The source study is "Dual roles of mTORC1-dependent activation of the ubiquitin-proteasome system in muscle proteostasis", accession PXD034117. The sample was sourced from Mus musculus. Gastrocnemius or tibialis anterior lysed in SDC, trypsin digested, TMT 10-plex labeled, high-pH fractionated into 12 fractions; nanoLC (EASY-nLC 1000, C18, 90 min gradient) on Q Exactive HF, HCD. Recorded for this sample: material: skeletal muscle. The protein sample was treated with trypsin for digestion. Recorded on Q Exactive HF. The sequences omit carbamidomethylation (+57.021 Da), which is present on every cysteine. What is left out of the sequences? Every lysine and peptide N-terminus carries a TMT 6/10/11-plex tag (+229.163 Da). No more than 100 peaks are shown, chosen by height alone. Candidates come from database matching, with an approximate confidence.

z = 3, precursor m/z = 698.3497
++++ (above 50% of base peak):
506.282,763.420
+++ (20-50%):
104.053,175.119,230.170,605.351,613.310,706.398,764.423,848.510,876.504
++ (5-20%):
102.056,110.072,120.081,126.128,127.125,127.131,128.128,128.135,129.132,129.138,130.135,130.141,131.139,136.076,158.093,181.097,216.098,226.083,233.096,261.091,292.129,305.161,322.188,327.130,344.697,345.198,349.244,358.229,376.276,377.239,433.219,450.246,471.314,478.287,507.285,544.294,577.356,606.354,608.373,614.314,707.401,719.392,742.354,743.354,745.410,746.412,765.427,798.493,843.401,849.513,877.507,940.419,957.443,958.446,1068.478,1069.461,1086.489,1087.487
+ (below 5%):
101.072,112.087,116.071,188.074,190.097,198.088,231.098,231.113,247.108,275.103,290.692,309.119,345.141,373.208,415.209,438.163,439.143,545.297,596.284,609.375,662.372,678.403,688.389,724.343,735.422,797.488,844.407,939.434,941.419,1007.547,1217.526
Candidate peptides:
1) FEVTGLMENTEYQFR, 0.99
Mods: only the fixed ones
Calculated monoisotopic mass: 2092.0138 Da
Matched intensity: 86%
Bond coverage: 14 of 14
Organism: Mus musculus
Measured neutral mass: 2092.027 Da
Order taken from the database: none
Fragment annotation: immonium Q at 101.07 | immonium E at 102.06 | immonium M at 104.05 | immonium R-NH3 at 112.09 | immonium F at 120.08 | reporter at 126.13 | reporter at 127.13 | reporter at 127.13 | reporter at 128.13 | reporter at 128.14 | reporter at 129.13 | reporter at 129.14 | reporter at 130.14 | reporter at 130.14 | reporter at 131.14 | immonium Y at 136.08 | y1-NH3+ at 158.09 | y1+ at 175.12 | internal NT-H2O at 198.09 | internal NT at 216.10 | whole tag at 230.17 | internal TE at 231.10 | internal ME-CO at 233.10 | internal ME at 261.09 | internal YQ at 292.13 | y2-NH3+ at 305.16 | y2+ at 322.19 | internal ENT-H2O at 327.13 | internal ENT at 345.14 | a1+ at 349.24 | b1+ at 377.24 | y3-NH3+ at 433.22 | y3+ at 450.25 | a2+ at 478.29 | b2+ at 506.28 | b2+ 13C at 507.29 | a3+ at 577.36 | y4-NH3+ at 596.28 | b3+ at 605.35 | b3+ 13C at 606.35 | y4+ at 613.31 | y4+ 13C at 614.31 | a4+ at 678.40 | b4-H2O+ at 688.39 | b4+ at 706.40 | b4+ 13C at 707.40 | y5-H2O+ at 724.34 | a5+ at 735.42 | y5+ at 742.35 | y5+ 13C at 743.35 | b5-H2O+ at 745.41 | b5-H2O+ 13C at 746.41 | b5+ at 763.42 | b5+ 13C at 764.42 | b5+ 13C2 at 765.43 | y6+ at 843.40 | y6+ 13C at 844.41 | a6+ at 848.51 | a6+ 13C at 849.51 | b6+ at 876.50 | b6+ 13C at 877.51 | y7-H2O+ at 939.43 | y7-NH3+ at 940.42 | y7-NH3+ 13C at 941.42 | y7+ at 957.44 | y7+ 13C at 958.45 | b7+ at 1007.55 | y8-H2O+ at 1068.48 | y8-NH3+ at 1069.46 | y8+ at 1086.49 | y8+ 13C at 1087.49 | y9+ at 1217.53